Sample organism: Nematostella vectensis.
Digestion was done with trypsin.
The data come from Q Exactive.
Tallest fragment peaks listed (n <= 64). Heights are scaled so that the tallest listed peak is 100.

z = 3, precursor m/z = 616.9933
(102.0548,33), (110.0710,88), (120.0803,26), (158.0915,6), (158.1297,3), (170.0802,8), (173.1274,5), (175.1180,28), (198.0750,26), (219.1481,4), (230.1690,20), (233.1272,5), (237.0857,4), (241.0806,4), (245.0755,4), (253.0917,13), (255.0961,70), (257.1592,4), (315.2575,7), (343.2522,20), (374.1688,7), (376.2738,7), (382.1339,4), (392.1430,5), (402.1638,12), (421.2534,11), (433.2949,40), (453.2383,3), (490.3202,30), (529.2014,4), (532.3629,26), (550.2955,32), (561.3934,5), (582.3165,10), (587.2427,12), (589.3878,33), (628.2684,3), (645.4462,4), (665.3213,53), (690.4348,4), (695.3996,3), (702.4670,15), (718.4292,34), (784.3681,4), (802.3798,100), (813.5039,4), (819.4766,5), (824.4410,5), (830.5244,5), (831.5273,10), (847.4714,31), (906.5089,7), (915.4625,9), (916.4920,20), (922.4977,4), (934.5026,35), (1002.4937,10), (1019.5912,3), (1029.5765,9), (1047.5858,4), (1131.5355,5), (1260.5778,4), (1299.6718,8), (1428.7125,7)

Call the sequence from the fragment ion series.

In neutral form, the 3+ precursor at m/z 616.9933 has a mass of 1847.958 Da.

Series: y; read from: C-terminus; start: water plus a proton (19.018):
y1 175.1180: +156.1002 = R
y3 421.2534: +246.1354 = a gap that may be F + V (this step gives no order)
y4 550.2955: +129.0421 = E
y5 665.3213: +115.0258 = D
y6 802.3798: +137.0585 = H
y7 915.4625: +113.0827 = L/I
y8 1002.4937: +87.0312 = S
y9 1131.5355: +129.0418 = E
y10 1260.5778: +129.0423 = E
Gap between the last y ion and the whole peptide (MH+): 588.39 = a gap of unknown composition

The b series is read from the N-terminus and starts from a proton (1.007):
b1 343.2522: +342.2449 = L/I with the terminal +229.16
b2 490.3202: +147.0680 = F
b3 589.3878: +99.0676 = V
b4 718.4292: +129.0414 = E
b5 847.4714: +129.0422 = E
b6 934.5026: +87.0312 = S
b7 1047.5858: +113.0832 = L/I
b9 1299.6718: +252.0860 = a gap that may be D + H (this step gives no order)
b10 1428.7125: +129.0407 = E
Spacing between the final b ion and MH+ minus water: 402.24 = a gap of unknown composition

From these steps alone: (+229.16)-LFVEESLHDE<gap 246.1354>R. Any L could be I.

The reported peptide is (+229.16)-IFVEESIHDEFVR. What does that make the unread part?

FV weighs 246.137, for the gap of 246.1354.
Peptide mass: 1847.962 Da (calculated).

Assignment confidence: 0.99
Matched peaks:
175.1180	y1 +R
421.2534	y3 +FV
550.2955	y4 +E
665.3213	y5 +D
802.3798	y6 +H
915.4625	y7 +I
1002.4937	y8 +S
1131.5355	y9 +E
1260.5778	y10 +E
343.2522	b1 +(+229.16)-I
490.3202	b2 +F
589.3878	b3 +V
718.4292	b4 +E
847.4714	b5 +E
934.5026	b6 +S
1047.5858	b7 +I
1299.6718	b9 +HD
1428.7125	b10 +E
158.0915	y1-NH3
257.1592	y2-NH3
784.3681	y6-H2O
916.4920	b6-H2O
1029.5765	b7-H2O
315.2575	a1
561.3934	a3
690.4348	a4
819.4766	a5
906.5089	a6
1019.5912	a7
245.0755	DE internal
253.0917	HD internal
382.1339	HDE internal
392.1430	DEF internal
529.2014	HDEF internal
102.0548	Imm-E
110.0710	Imm-H
120.0803	Imm-F
230.1690	intact tag